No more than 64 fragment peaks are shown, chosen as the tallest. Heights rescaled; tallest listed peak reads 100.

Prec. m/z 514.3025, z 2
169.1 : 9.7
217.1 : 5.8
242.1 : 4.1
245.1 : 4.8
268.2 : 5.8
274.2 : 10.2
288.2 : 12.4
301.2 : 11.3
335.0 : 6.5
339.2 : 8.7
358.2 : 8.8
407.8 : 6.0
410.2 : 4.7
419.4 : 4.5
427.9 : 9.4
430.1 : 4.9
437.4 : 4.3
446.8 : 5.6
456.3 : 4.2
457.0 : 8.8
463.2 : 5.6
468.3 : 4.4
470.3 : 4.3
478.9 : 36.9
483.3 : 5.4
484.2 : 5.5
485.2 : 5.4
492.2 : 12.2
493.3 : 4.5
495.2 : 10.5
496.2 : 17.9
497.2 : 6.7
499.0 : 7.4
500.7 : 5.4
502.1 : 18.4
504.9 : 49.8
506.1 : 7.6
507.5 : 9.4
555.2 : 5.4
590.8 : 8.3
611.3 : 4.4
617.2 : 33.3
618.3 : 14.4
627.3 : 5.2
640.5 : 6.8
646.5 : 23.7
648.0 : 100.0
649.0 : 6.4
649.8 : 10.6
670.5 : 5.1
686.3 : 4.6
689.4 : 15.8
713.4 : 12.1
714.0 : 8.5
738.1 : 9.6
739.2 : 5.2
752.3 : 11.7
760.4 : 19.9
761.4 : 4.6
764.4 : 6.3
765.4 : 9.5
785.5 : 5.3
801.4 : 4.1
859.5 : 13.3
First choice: APVAALFGPGK
Posterior probability: 99%
Precursor mass error: +4.1 ppm; Bonds covered: 7 of 10; Source protein: Acetylornithine aminotransferase (argD, A0A1E7YK30); Residues: 258-268; Protein's organism: Acidithiobacillus caldus; Observed mass: 1026.590 Da; Stretches of unproven order: L6-F7, P9-K11
Annotated peaks:
m/z 169.1: b2+
m/z 268.2: b3+
m/z 301.2: y3+
m/z 339.2: b4+
m/z 358.2: y4+
m/z 410.2: b5+
m/z 478.9: y10++
m/z 504.9: p-H2O++
m/z 618.3: y6+
m/z 670.5: b7+
m/z 689.4: y7+
m/z 760.4: y8+
m/z 761.4: y8+ 13C
m/z 859.5: y9+

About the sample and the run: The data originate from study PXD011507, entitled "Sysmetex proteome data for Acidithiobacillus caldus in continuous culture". The sample was prepared from Acidithiobacillus caldus. Conditions of this sample: strain: DSM 8584; genome: GCF_000175575.2; setting: axenic continuous culture, 38 °C; medium: Mackintosh basal salt medium with 5 mM potassium tetrathionate, pH 2.0. Digestion was done with trypsin. Which instrument and fragmentation? LTQ Orbitrap Elite and CID. Expect fragment mass errors of up to 0.5 m/z.